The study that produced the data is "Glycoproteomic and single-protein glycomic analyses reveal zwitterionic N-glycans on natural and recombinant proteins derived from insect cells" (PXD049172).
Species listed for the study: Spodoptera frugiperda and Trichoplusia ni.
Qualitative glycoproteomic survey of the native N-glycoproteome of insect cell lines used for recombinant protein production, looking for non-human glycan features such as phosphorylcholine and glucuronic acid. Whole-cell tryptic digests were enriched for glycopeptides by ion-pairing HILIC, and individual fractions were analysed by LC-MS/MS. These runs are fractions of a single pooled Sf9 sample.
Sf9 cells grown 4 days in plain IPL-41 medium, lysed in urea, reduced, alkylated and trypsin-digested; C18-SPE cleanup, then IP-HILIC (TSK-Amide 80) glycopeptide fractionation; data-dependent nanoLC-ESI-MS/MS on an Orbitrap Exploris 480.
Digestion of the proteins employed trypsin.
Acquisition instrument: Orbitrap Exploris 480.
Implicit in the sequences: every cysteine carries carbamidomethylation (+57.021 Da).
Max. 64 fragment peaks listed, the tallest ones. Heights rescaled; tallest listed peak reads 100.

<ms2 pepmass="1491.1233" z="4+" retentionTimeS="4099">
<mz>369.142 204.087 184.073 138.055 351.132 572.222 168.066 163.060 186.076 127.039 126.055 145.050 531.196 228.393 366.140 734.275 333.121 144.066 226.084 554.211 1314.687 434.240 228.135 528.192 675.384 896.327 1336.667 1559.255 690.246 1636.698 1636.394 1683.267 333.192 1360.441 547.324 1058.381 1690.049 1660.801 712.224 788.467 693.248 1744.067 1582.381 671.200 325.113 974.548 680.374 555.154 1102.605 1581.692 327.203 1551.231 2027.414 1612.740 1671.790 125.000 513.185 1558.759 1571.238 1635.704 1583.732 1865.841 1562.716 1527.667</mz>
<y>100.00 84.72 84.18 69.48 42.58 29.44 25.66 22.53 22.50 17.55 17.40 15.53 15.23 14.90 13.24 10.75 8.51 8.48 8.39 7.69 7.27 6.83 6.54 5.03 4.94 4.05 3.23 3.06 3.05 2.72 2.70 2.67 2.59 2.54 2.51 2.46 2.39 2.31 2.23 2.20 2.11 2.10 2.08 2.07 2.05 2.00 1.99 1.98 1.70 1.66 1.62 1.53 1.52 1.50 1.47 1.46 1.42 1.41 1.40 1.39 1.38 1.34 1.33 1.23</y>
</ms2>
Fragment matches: none made
Call: none found
Observed mass: 5960.464 Da